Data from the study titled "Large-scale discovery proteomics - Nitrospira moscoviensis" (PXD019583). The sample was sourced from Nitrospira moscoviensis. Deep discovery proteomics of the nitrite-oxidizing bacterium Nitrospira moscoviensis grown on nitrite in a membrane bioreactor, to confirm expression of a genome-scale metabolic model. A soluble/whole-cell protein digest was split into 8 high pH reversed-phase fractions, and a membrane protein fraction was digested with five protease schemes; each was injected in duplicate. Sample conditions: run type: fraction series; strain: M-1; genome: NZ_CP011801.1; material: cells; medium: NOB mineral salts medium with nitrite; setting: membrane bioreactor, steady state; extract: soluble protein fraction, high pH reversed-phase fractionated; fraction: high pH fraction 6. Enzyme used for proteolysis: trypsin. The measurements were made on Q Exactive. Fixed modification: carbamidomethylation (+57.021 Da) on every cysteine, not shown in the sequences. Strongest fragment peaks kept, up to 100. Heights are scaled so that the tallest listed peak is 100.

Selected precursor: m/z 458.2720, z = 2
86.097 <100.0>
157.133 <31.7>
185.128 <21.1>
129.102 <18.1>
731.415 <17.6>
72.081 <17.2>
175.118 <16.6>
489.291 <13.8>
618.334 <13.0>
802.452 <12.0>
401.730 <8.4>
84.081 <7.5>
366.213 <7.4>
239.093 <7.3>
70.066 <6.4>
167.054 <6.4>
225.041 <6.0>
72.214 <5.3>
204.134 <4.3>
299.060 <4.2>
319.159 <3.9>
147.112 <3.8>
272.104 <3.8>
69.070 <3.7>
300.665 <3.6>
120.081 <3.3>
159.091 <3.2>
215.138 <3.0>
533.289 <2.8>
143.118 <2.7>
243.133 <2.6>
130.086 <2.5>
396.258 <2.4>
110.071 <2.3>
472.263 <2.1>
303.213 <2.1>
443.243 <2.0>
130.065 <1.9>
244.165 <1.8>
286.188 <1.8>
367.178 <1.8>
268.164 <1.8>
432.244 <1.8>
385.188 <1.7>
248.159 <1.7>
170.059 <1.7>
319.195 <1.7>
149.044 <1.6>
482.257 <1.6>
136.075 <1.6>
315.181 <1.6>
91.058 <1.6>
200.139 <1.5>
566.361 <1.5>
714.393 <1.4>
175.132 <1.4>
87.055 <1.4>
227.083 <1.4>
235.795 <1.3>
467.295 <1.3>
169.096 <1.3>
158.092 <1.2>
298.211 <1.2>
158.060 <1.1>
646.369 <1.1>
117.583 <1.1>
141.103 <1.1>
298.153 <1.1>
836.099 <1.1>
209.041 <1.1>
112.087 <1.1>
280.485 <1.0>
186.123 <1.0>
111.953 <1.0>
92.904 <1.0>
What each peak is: 175.118 -> y1+ +R; 303.213 -> y2+ +K; 489.291 -> y3+ +W; 618.334 -> y4+ +E; 731.415 -> y5+ +L; 366.213 -> y5++; 802.452 -> y6+ +A; 401.730 -> y6++; 185.128 -> b2+ +IA; 298.211 -> b3+ +L; 158.092 -> y1-NH3+; 286.188 -> y2-NH3+; 472.263 -> y3-NH3+; 300.665 -> y4-H2O++; 714.393 -> y5-NH3+; 157.133 -> a2+; 215.138 -> internal LE-CO; 243.133 -> internal LE; 315.181 -> internal WK; 84.081 -> imm. K-NH3; 86.097 -> imm. L/I; 112.087 -> imm. R-NH3; 159.091 -> imm. W
Peptide matches:
* IALEWKR	very strong
Matched intensity: 64%
Bonds covered: 6 of 6
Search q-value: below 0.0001
Measured neutral mass: 914.529 Da
Order taken from the database: none
Probably co-isolated: AVKPAVVNIYATK, charge 3, m/z 458.61; its peaks: 147.112 -> y1+; 248.159 -> y2+; 319.195 -> y3+; 396.258 -> b4+; 467.295 -> b5+; 482.257 -> y4+; 566.361 -> b6+